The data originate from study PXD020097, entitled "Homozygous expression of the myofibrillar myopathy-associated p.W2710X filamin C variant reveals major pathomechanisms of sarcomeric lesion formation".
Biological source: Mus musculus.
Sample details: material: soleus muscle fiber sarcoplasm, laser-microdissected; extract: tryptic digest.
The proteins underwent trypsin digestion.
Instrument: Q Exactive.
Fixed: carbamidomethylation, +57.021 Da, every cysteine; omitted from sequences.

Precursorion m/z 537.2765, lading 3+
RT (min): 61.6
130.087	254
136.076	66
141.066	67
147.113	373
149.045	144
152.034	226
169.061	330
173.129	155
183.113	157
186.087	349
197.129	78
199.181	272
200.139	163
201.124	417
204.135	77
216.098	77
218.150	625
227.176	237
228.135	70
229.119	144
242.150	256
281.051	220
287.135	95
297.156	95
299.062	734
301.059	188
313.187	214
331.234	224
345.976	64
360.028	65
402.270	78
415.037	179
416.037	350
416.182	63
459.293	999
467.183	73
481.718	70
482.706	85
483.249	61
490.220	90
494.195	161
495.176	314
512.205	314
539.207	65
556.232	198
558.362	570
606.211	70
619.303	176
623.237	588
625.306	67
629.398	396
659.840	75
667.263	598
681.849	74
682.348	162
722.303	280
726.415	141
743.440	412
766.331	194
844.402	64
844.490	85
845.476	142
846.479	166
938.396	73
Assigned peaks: y1 +K at 147.113, y2 +A at 218.150, y3 +L at 331.234, y4 +A at 402.270, y5 +G at 459.293, y6 +V at 558.362, y7 +A at 629.398, y8 +N at 743.440, y9 +T at 844.490, b2 +GQ at 186.087, b3 +T at 287.135, b5 +VE[+23.9581] at 539.207, b6 +Q at 667.263, b7 +V at 766.331, y1-NH3 at 130.087, y2-H2O at 200.139, y2-NH3 at 201.124, y8-NH3 at 726.415, b2-NH3 at 169.061, internal-TN at 216.098, internal-QV at 228.135, internal-GAL at 242.150, internal-GALA at 313.187
Sequence: GQTVEQVTNAVGALAK and an aluminium ion in place of three protons (+23.958 Da), position not fixed by the fragments (prob. 90%)
Protein: Myosin-2 (Myh2, G3UW82) | Organism: Mus musculus | Precursor neutral mass: 1608.808 Da